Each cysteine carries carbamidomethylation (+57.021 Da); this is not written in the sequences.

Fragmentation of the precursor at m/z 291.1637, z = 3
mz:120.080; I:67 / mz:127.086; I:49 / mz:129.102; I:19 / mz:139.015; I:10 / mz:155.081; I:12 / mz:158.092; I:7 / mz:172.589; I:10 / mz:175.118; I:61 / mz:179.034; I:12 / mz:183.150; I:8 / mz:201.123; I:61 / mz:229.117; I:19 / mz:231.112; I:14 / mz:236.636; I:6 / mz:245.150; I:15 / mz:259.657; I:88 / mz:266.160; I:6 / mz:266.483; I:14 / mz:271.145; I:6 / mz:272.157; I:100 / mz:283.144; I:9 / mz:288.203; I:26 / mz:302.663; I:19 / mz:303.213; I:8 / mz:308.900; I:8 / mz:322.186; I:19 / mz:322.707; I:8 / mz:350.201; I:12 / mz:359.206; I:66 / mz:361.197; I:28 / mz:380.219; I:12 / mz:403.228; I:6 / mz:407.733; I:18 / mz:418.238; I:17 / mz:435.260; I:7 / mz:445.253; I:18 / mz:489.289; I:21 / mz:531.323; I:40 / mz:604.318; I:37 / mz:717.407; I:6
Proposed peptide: GPLDKWR, 0.99
Modifications: none | Formula: C40H62N12O10 | Intensity explained: 48% | Bond coverage: 6 of 6 | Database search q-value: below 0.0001 | Residues the ladder does not order: none
Peak annotations: a2 (127.086); b2 (155.081); y1-NH3 (158.092); y2-NH3++ (172.589); y1 (175.118); y3-NH3++ (236.636); y3++ (245.150); y6+++ (272.157); y4++ (302.663); y5-H2O++ (350.201); y5++ (359.206); y2 (361.197); y6++ (407.733); y3 (489.289); y4 (604.318); y5 (717.407)

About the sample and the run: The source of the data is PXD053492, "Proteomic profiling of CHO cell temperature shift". The sample was obtained from Cricetulus griseus. The study asks how lowering culture temperature changes the proteome of a monoclonal antibody-producing CHO-K1 cell line. Shake-flask cultures were grown at 37 °C, and after 48 h some flasks were shifted to 31 °C while the others stayed at 37 °C. Cells were sampled for label-free LC-MS/MS proteomics. Cells were lysed in RIPA buffer with sonication, then digested with trypsin by semi-automated SP3. Peptides were separated by nano C18 reversed-phase LC with a 150 min gradient and analysed by Orbitrap DDA (top 20 HCD) in positive mode. Experimental condition: strain: CHO-K1 (monoclonal antibody producing); material: cells; medium: SFM-II; treatment: 37 °C (no shift). The protease used was trypsin. The spectra come from Orbitrap Eclipse, and fragmentation was by HCD.